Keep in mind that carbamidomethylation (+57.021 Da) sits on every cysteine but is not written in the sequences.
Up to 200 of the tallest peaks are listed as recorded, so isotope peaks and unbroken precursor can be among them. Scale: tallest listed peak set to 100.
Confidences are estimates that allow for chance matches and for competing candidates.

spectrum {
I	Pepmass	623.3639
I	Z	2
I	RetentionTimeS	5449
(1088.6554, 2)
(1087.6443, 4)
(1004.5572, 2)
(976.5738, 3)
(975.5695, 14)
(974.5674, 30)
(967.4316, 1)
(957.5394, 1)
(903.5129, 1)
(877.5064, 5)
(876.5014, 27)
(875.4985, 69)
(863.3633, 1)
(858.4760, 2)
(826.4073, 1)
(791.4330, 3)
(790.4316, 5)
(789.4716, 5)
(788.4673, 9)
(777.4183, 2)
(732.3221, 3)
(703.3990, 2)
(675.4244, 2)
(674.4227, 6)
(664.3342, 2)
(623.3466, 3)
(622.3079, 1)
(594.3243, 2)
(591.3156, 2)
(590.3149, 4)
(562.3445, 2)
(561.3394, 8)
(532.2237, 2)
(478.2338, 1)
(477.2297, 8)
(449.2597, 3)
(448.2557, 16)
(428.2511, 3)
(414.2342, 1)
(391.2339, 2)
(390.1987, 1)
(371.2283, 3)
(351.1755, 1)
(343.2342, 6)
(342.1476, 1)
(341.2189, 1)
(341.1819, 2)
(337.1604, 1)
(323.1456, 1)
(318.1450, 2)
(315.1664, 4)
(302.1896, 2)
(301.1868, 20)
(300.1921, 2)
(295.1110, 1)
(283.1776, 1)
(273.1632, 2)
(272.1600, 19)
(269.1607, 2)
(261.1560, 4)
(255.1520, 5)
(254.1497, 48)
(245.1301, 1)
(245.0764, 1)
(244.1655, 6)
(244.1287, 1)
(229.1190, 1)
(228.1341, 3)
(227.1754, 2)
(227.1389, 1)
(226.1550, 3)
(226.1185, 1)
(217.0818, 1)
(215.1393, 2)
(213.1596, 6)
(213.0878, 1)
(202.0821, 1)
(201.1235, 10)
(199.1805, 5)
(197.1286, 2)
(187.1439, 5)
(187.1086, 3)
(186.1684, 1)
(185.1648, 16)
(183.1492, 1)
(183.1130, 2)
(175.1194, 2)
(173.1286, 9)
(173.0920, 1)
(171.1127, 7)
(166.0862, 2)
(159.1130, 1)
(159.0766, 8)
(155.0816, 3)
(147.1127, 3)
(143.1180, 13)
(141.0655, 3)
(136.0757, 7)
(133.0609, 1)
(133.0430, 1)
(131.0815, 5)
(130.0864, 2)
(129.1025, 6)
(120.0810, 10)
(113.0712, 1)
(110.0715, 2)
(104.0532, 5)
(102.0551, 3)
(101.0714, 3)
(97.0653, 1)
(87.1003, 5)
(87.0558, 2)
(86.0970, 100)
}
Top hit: ASLVSNLLFGPK
P(correct): 99%
Calculated monoisotopic mass: 1244.7129 Da
Mass error: +0.3 ppm
Share of listed intensity explained: 80%
Backbone bonds with an ion: 10 of 11
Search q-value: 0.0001
Protein match: FAD-dependent glycerol-3-phosphate dehydrogenase (GL50803_0016125, A8BBJ1)
Observed mass: 1244.713 Da
Residues whose order the peaks leave open: A1-S2
Matched peaks: [(86.0970, "immonium L/I"), (87.0558, "immonium N"), (87.1003, "immonium L/I isotope"), (120.0810, "immonium F"), (129.1025, "y1-18"), (130.0864, "y1-17"), (131.0815, "a2"), (141.0655, "b2-18"), (147.1127, "y1"), (155.0816, "internal GP"), (159.0766, "b2"), (159.1130, "internal VS-28"), (173.1286, "internal SL-28"), (183.1130, "internal SL-18"), (185.1648, "internal LV-28"), (186.1684, "internal LV-28 isotope"), (187.1086, "internal VS"), (199.1805, "internal LL-28"), (201.1235, "internal SL"), (202.0821, "internal SN"), (213.1596, "internal LV"), (226.1550, "y2-18"), (227.1389, "y2-17"), (227.1754, "internal LL"), (228.1341, "internal NL"), (244.1655, "y2"), (254.1497, "b3-18"), (255.1520, "b3-18 isotope"), (272.1600, "b3"), (273.1632, "b3 isotope"), (283.1776, "y3-18"), (300.1921, "internal SLV"), (301.1868, "y3"), (302.1896, "y3 isotope"), (315.1664, "internal SNL"), (341.2189, "internal NLL"), (343.2342, "a4"), (371.2283, "b4"), (414.2342, "internal LVSN"), (428.2511, "internal SNLL"), (448.2557, "y4"), (449.2597, "y4 isotope"), (561.3394, "y5"), (562.3445, "y5 isotope"), (674.4227, "y6"), (675.4244, "y6 isotope"), (788.4673, "y7"), (789.4716, "y7 isotope"), (858.4760, "y8-17"), (875.4985, "y8"), (876.5014, "y8 isotope"), (877.5064, "y8 2nd isotope"), (957.5394, "y9-17"), (974.5674, "y9"), (975.5695, "y9 isotope"), (976.5738, "y9 2nd isotope"), (1087.6443, "y10"), (1088.6554, "y10 isotope")]

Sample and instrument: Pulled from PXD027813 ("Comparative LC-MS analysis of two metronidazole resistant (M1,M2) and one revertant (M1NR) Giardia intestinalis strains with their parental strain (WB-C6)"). Derived from Giardia lamblia ATCC 50803. Sample conditions: material: trophozoite cells; medium: TYI-S-33; strain: WB-C6; genotype: parental, metronidazole sensitive. The peptides come from proteins digested with trypsin. Note that the data were acquired on Q Exactive Plus with HCD fragmentation.